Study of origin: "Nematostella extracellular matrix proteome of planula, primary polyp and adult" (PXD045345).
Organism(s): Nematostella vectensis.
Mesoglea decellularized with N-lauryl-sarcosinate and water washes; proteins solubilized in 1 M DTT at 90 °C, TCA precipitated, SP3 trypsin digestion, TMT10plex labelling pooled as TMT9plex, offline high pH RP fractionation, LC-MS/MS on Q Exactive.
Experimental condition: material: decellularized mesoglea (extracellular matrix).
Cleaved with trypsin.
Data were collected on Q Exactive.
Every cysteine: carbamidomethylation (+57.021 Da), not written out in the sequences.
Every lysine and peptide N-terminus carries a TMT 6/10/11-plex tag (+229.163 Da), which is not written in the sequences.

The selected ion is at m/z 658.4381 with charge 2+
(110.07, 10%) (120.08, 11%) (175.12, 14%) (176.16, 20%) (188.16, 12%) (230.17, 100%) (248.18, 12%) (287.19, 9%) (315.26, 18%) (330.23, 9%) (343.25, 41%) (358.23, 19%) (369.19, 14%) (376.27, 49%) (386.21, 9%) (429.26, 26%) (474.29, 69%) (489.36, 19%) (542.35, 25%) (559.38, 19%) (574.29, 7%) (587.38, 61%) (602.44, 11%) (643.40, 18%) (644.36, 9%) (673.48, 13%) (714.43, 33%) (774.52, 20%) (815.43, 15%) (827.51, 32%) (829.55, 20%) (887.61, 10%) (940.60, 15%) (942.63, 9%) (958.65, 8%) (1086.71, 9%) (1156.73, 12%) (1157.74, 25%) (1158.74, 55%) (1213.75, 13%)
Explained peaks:
y1 +K 376.27
y2 +I 489.36
y3 +L 602.44
y4 +A 673.48
y5 +T 774.52
y6 +L 887.61
y7 +A 958.65
b1 +G 287.19
b2 +A 358.23
b3 +A 429.26
b4 +L 542.35
b5 +T 643.40
b6 +A 714.43
b7 +L 827.51
b8 +I 940.60
a2 330.23
tag ion 230.17
Plausible peptides: {"GAALTALIK": "99%"}
Mods: only the fixed ones
Chemical formula: C55[13C]8H112N12[15N]2O15
Error: -1.8 ppm
Matched intensity: 46%
Species: Nematostella vectensis